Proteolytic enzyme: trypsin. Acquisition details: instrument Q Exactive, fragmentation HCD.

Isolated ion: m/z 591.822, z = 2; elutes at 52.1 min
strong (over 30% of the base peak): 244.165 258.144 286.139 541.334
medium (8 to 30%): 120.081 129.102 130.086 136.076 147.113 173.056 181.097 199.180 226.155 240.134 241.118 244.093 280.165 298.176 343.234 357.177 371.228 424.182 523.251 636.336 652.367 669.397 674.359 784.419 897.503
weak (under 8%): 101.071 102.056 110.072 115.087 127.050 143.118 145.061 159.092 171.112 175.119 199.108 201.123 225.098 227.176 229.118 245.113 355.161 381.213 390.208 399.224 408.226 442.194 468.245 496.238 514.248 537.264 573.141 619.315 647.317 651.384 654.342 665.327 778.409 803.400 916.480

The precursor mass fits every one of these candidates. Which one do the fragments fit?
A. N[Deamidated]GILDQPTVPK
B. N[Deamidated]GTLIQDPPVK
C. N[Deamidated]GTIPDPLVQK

Selected: A, N[Deamidated]GILDQPTVPK.

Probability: 99%
Ion assignments:
mz,ion
244.165,y2
286.139,b3
258.144,a3
541.334,y5
897.503,y8
784.419,y7
147.113,y1
129.102,y1-H2O
280.165,int. PTV-H2O
226.155,y2-H2O
652.367,y6-NH3
244.093,int. DQ
173.056,b2
357.177,int. LDQ
343.234,y3
669.397,y6
199.180,int. IL-CO
371.228,a4
130.086,y1-NH3
181.097,int. PT-H2O
298.176,int. PTV
651.384,y6-H2O
101.071,imm Q
229.118,int. LD
145.061,a2
201.123,int. TV
399.224,b4
381.213,b4-H2O
227.176,int. IL
442.194,int. DQPT
199.108,int. PT
171.112,int. GI
496.238,b5-H2O
143.118,int. GI-CO
514.248,b5